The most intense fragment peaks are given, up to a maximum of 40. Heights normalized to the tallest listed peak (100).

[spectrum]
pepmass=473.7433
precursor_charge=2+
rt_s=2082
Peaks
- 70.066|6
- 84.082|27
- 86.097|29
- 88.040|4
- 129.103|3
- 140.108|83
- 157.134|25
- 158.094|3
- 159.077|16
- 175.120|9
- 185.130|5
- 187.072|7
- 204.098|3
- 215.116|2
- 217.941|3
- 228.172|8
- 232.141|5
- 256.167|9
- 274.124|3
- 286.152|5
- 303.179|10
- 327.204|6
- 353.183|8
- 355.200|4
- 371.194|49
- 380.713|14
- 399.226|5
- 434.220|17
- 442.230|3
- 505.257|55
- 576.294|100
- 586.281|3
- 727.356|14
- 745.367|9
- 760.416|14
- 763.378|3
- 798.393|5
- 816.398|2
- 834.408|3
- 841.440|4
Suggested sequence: DAK[Propionyl]AAMAGR, 90%
PTMs: propionylation on K3; Chemical formula: C38H67N13O13S; Precursor error: +1.9 ppm; Bonds covered: 7 of 8; From protein: L-aminoadipate-semialdehyde dehydrogenase-phosphopantetheinyl transferase (AASDHPPT, Q9NRN7); Location: 56-64
Ions assigned:
mz,ion
88.04,a1
158.09,y1-NH3
159.08,a2
175.12,y1
187.07,b2
215.12,y2-NH3
228.17,int. AK[Propionyl]-CO
232.14,y2
256.17,int. AK[Propionyl]
274.12,int. AAM
286.15,y3-NH3
303.18,y3
327.20,int. AK[Propionyl]A
353.18,b3-H2O
371.19,b3
380.71,y7 2+
434.22,y4
442.23,b4
505.26,y5
576.29,y6
760.42,y7

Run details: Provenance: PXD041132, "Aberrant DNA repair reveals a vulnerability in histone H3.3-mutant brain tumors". The biological source of the sample is Homo sapiens. Protein cleavage by trypsin. The instrument in this experiment was Q Exactive HF; ions were fragmented by HCD.